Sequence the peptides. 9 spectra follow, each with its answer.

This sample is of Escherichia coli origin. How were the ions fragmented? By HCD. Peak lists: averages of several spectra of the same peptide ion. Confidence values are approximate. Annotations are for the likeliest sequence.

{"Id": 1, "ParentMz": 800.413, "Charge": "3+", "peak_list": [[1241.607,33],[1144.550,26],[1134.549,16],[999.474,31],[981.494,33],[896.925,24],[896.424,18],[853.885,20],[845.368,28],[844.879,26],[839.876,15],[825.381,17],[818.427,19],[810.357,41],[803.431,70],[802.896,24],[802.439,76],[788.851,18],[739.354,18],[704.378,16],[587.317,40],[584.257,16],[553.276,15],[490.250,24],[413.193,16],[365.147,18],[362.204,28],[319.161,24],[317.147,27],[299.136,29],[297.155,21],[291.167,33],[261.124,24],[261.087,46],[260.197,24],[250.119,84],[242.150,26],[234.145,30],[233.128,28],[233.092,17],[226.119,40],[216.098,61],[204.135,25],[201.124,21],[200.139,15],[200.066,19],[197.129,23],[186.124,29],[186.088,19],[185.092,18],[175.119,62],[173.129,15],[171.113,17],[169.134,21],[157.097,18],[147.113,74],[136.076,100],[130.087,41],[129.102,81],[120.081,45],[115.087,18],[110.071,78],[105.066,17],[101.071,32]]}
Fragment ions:
ion	m/z
immonium Q	101.071
y1-H2O	129.102
y1-NH3	130.087
immonium Y	136.076
y1	147.113
b2	186.124
int(GPA)	226.119
y2	260.197
int(GPAA)	297.155
int(NYS)	365.147
y4	490.250
y6	704.378
y7	818.427
y8	981.494
y9	1144.550
y10	1241.607
Rank 1: KGPAAIQKNYSPYYNTIDDLK [probable]

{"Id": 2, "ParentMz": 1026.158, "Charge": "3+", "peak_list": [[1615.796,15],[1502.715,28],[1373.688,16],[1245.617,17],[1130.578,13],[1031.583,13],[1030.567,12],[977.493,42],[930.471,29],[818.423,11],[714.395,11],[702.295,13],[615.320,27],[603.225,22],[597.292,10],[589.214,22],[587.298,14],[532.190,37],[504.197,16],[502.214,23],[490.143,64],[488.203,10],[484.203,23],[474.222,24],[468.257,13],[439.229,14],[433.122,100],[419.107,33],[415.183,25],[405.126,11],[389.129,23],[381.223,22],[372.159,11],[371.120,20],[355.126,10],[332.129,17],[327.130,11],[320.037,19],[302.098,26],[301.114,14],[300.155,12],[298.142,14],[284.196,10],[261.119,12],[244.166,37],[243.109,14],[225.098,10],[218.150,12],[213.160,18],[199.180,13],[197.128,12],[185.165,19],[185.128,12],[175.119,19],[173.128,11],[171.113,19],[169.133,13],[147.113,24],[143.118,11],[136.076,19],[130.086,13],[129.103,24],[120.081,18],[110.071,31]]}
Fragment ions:
ion	m/z
immonium H	110.071
immonium F	120.081
y1-H2O	129.103
y1-NH3	130.086
y1	147.113
y2	244.166
int(GEL)	300.155
int(NGE)	301.114
y3	381.223
y4	468.257
y5	615.320
y6	714.395
y8	930.471
y10	1130.578
y11	1245.617
y12	1373.688
y13	1502.715
y14	1615.796
Rank 1: IC[Carbamidomethyl]DC[Carbamidomethyl]VTVISNGELIEQDTVSEVFSHPK [probable]

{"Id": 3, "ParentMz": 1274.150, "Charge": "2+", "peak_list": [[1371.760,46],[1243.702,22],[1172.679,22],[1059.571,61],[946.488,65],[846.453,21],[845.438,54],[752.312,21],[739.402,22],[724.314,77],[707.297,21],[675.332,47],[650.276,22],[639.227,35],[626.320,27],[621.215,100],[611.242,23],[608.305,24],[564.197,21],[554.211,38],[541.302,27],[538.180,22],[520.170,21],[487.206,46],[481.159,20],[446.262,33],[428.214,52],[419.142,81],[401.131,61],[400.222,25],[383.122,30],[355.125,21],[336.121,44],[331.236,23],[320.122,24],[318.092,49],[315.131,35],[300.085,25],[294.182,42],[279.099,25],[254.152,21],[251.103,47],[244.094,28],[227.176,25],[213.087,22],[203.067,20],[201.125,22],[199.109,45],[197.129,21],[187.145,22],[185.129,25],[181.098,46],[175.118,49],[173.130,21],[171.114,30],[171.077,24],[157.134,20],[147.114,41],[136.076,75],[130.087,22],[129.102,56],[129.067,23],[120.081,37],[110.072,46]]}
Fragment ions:
ion	m/z
y1-H2O	129.102
y1-NH3	130.087
immonium Y	136.076
y1	147.114
y3	331.236
int(DYG)	336.121
b4-NH3	401.131
y4	446.262
b5-NH3	564.197
b6-NH3	621.215
y6	675.332
y8	845.438
y8 iso1	846.453
y9	946.488
y10	1059.571
y11	1172.679
y12	1243.702
y14	1371.760
Rank 1: TNSDYGIPTLNGAALLTGINDDALK [probable]
Protein: Putative phosphotransferase enzyme IIB component SgcB (sgcB, P58035)
Protein's organism: Escherichia coli

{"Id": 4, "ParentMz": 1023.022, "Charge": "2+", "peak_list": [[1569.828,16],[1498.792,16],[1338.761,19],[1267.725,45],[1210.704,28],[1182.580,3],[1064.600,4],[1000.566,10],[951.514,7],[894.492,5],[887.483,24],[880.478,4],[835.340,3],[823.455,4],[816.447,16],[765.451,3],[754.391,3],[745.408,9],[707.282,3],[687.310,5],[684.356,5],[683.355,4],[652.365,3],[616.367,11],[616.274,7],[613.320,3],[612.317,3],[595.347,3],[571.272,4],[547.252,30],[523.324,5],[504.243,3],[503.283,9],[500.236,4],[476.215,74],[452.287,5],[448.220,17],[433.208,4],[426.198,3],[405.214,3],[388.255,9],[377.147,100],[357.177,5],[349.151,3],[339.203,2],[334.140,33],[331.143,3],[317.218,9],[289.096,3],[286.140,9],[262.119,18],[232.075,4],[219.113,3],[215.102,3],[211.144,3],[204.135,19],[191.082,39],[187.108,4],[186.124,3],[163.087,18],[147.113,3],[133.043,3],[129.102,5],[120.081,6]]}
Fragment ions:
ion	m/z
immonium F	120.081
y1-H2O	129.102
immonium C(cam)	133.043
y1	147.113
a1	163.087
y2-H2O	186.124
y2-NH3	187.108
b1	191.082
y2	204.135
int(PL)	211.144
int(DV)	215.102
int(AC[Carbamidomethyl])	232.075
b2	262.119
int(ADV)	286.140
int(C[Carbamidomethyl]AG)	289.096
y3	317.218
int(VAC[Carbamidomethyl])	331.143
int(AGPL)	339.203
a3	349.151
int(ADVA)	357.177
b3	377.147
y4	388.255
a4	448.220
b4	476.215
y5	503.283
b5	547.252
int(PLLAAE)	595.347
y6	616.367
b6	707.282
y7	745.408
y8	816.447
b8	835.340
y9	887.483
y10	1000.566
y12	1210.704
y13	1267.725
y14	1338.761
y15	1498.792
y16	1569.828
Rank 1: [Carbamyl]-FADVAC[Carbamidomethyl]AGPLLAAELDALGK [confident]
Protein: Phosphoglycerate kinase (pgk, P0A799)
Protein's organism: Escherichia coli

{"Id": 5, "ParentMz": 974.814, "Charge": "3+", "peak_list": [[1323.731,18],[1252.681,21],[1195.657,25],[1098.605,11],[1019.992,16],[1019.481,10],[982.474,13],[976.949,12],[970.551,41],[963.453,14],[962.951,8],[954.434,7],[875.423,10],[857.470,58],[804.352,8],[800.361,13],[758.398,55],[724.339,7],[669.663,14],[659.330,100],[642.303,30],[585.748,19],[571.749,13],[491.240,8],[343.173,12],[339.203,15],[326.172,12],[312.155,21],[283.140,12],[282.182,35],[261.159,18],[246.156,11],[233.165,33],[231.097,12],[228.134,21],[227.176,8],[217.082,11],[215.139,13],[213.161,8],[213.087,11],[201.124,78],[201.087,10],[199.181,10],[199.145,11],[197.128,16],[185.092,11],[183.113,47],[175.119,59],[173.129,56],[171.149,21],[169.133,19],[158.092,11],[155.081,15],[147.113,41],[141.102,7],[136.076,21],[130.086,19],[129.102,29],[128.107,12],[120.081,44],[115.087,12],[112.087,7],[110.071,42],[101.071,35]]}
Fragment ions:
ion	m/z
immonium Q	101.071
immonium R-NH3	112.087
int(GP)	155.081
y1-NH3	158.092
int(VP-CO)	169.133
int(VV-CO)	171.149
a2	173.129
y1	175.119
b2-H2O	183.113
int(VP)	197.128
int(VV)	199.145
b2	201.124
int(ET-H2O)	213.087
int(LV)	213.161
int(IT)	215.139
int(ET)	231.097
y2	246.156
b3-H2O	282.182
int(GPQ)	283.140
int(PQL)	339.203
y3-NH3	343.173
y4	491.240
y6-NH3	642.303
y6	659.330
y7	758.398
y8	857.470
y9	970.551
y10	1098.605
y11	1195.657
y12	1252.681
y13	1323.731
Rank 1: VTVETTGIDSEITSQAGPQLVVPAMNAR with a potassium ion in place of a proton (+37.956 Da) (unlocalised) [probable]
Protein: Malate synthase G (glcB, P37330)
Protein's organism: Escherichia coli

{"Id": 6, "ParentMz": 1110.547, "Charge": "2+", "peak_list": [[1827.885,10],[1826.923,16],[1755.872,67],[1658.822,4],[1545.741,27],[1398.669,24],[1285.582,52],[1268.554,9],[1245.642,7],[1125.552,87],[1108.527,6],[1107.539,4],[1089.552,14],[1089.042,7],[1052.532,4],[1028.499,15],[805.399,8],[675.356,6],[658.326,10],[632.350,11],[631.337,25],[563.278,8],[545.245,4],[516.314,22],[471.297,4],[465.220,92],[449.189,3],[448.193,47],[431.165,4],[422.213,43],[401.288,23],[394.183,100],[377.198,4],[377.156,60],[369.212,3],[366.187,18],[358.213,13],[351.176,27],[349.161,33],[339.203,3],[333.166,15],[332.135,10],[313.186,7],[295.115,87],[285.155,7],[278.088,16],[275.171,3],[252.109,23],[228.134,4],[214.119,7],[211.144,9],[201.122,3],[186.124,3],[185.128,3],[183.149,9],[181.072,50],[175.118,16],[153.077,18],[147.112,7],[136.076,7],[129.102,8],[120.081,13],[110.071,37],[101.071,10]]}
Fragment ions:
ion	m/z
immonium H	110.071
immonium F	120.081
a1	153.077
y1	175.118
b1	181.072
int(PI-CO)	183.149
int(NV-CO)	186.124
int(PI)	211.144
int(NV)	214.119
b2-NH3	278.088
int(NVA)	285.155
b2	295.115
int(PIF)	358.213
a3	366.187
b3-NH3	377.156
b3	394.183
y3	401.288
b4-NH3	448.193
b4-NH3 iso1	449.189
b4	465.220
int(PIFI)	471.297
y4	516.314
b5-NH3	545.245
y10^2+	563.278
y5	631.337
y5 iso1	632.350
b6-NH3	658.326
b6	675.356
b7-NH3	805.399
y9	1028.499
y10-H2O	1107.539
y10-NH3	1108.527
y10	1125.552
y11-NH3	1268.554
y11	1285.582
y12	1398.669
y13	1545.741
y14	1658.822
y15	1755.872
y16	1826.923
Rank 1: [Carbamyl]-HNVAPIFIC[Carbamidomethyl]PPNADDDLLR [confident]
Protein: Tryptophan synthase alpha chain (trpA, P0A877)
Protein's organism: Escherichia coli

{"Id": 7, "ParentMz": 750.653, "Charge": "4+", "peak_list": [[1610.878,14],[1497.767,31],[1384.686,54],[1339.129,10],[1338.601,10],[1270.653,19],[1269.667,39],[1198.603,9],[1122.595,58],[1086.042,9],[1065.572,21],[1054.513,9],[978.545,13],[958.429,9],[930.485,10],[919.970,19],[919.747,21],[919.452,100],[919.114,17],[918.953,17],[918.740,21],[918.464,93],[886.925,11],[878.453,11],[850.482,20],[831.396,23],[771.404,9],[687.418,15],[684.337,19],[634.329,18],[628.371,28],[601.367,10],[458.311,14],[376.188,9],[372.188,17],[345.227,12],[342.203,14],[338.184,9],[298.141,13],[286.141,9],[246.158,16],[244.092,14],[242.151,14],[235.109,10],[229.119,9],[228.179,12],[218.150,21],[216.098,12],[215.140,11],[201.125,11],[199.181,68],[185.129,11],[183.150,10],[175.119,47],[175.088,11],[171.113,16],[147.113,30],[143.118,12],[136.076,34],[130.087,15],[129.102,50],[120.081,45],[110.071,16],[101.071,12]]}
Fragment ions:
ion	m/z
immonium Q	101.071
immonium H	110.071
immonium F	120.081
immonium Y	136.076
y1	175.119
y2	246.158
int(ILD)	342.203
y3	345.227
int(LDF)	376.188
y4	458.311
y12-NH3^2+	684.337
y6	687.418
y7	850.482
y8	978.545
y9	1065.572
y10	1122.595
b20-H2O^2+	1198.603
y11	1269.667
y11 iso1	1270.653
y12	1384.686
y13	1497.767
y14	1610.878
Rank 1: M[Oxidation]TENIHKHRILILDFGSQYTQLVAR [confident]
Protein: GMP synthase [glutamine-hydrolyzing] (guaA, P04079)
Protein's organism: Escherichia coli

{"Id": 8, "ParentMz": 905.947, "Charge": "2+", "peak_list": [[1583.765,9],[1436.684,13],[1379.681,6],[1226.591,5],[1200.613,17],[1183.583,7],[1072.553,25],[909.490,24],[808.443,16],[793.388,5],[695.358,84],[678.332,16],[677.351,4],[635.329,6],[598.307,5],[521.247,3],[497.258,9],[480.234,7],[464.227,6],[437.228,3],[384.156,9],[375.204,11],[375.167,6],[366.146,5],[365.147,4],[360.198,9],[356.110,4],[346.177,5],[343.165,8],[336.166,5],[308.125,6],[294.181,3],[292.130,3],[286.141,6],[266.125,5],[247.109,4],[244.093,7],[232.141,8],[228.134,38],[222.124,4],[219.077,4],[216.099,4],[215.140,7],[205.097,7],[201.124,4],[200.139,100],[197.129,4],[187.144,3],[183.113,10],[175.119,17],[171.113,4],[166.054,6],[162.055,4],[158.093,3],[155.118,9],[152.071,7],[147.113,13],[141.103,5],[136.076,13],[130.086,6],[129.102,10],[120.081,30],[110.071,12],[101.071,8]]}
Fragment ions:
ion	m/z
immonium Q	101.071
immonium H	110.071
immonium F	120.081
immonium Y	136.076
y1-NH3	158.093
y1	175.119
int(TI-CO)	187.144
int(TI-H2O)	197.129
a2	200.139
int(FG)	205.097
int(TI)	215.140
b2	228.134
y2	232.141
int(HQ)	266.125
int(QY)	292.130
int(Y[Oxidation]Q)	308.125
int(PTH)	336.166
y3	360.198
int(GY[Oxidation]Q)	365.147
b3	375.204
int(FGY[Oxidation])	384.156
int(PTHQ)	464.227
y4-NH3	480.234
y4	497.258
int(PTHQG)	521.247
y5	598.307
y6-H2O	677.351
y6-NH3	678.332
y6	695.358
y7	808.443
y8	909.490
y9	1072.553
y10-NH3	1183.583
y10	1200.613
y11	1379.681
y12	1436.684
y13	1583.765
Rank 1: NIFGY[Oxidation]QYTIPTHQGR [confident]
Protein: Tryptophanase (tnaA, P0A853)
Protein's organism: Escherichia coli

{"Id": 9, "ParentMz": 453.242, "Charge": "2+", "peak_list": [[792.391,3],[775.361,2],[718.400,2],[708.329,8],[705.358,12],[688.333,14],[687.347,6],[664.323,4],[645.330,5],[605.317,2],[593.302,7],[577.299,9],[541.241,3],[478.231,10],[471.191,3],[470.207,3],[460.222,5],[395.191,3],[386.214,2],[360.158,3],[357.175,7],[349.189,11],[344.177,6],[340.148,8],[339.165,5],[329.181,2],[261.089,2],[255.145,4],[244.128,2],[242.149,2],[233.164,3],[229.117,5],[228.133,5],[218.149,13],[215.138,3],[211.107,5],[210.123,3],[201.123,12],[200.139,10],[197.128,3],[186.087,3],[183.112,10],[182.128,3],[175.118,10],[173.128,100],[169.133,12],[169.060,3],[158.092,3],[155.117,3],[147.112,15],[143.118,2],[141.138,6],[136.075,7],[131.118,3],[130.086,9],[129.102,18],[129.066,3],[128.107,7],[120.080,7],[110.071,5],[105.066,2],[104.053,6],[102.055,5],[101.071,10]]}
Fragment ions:
ion	m/z
immonium Q	101.071
immonium E	102.055
immonium M	104.053
y1-H2O	129.102
y1-NH3	130.086
y1	147.112
a2	173.128
b2-H2O	183.112
y2-H2O	200.139
b2	201.123
int(VE-H2O)	211.107
y2	218.149
int(QV)	228.133
int(VE)	229.117
int(IQ)	242.149
int(EM)	261.089
b3	329.181
int(QVE-H2O)	339.165
y6-H2O^2+	344.177
y3	349.189
int(QVE)	357.175
int(VEM)	360.158
y4-H2O	460.222
y4	478.231
y5	577.299
y6-H2O	687.347
b6	688.333
y6	705.358
Rank 1: SIQVEMAK [probable]